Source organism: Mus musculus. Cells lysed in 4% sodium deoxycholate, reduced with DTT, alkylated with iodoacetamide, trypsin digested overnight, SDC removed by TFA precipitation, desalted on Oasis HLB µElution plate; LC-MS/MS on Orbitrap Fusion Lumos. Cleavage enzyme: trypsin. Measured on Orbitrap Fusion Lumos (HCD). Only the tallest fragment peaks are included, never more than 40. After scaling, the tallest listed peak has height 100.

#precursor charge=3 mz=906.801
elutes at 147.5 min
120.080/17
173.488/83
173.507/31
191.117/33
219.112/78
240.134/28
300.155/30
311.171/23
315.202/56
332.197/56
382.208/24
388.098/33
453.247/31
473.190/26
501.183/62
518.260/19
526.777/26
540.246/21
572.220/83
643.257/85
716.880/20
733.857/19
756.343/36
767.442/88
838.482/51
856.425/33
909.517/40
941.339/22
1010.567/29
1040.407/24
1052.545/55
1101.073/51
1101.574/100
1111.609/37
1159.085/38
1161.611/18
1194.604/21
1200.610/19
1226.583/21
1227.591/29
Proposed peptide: not identified